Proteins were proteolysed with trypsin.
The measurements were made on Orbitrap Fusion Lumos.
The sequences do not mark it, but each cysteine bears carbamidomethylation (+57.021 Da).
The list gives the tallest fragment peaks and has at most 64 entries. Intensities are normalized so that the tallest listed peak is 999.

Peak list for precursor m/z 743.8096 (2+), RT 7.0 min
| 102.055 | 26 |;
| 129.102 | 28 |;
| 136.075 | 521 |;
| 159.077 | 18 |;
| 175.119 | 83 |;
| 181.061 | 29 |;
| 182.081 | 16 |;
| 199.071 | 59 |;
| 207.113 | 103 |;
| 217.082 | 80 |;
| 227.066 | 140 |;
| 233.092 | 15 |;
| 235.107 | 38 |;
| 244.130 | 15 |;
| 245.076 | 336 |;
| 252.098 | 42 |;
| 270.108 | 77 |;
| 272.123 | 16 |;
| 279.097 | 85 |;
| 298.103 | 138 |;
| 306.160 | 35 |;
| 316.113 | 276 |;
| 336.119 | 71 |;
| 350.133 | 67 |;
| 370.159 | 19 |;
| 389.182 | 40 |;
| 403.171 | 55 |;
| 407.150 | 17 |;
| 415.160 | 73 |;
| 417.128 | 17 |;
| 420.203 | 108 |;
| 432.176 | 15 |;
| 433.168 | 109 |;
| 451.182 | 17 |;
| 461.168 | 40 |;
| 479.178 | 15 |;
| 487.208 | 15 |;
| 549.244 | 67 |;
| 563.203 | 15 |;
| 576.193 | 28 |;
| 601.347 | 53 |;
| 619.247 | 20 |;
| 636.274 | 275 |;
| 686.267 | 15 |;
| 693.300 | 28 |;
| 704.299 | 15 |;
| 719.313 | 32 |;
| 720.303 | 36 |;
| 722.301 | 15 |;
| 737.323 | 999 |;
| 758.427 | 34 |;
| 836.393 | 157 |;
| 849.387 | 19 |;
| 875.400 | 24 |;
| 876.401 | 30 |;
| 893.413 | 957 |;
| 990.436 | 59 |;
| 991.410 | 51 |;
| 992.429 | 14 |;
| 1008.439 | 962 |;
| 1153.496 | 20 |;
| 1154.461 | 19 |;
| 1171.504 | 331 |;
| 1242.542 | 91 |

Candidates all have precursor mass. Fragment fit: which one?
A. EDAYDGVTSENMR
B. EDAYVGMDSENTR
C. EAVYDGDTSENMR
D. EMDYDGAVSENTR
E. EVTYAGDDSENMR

A

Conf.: confident, 99%
Annotated peaks: 175.12 = y1+; 306.16 = y2+; 420.20 = y3+; 549.24 = y4+; 636.27 = y5+; 737.32 = y6+; 836.39 = y7+; 893.41 = y8+; 1008.44 = y9+; 1171.50 = y10+; 1242.54 = y11+; 245.08 = b2+; 316.11 = b3+; 479.18 = b4+; 403.17 = y3-NH3+; 619.25 = y5-NH3+; 719.31 = y6-H2O+; 720.30 = y6-NH3+; 875.40 = y8-H2O+; 990.44 = y9-H2O+; 991.41 = y9-NH3+; 1153.50 = y10-H2O+; 227.07 = b2-H2O+; 298.10 = b3-H2O+; 461.17 = b4-H2O+; 576.19 = b5-H2O+; 102.06 = a1+; 217.08 = a2+; 451.18 = a4+; 207.11 = internal-AY-CO; 235.11 = internal-AY; 272.12 = internal-DGV; 279.10 = internal-YD; 336.12 = internal-YDG; 350.13 = internal-DAY; 136.08 = Y immonium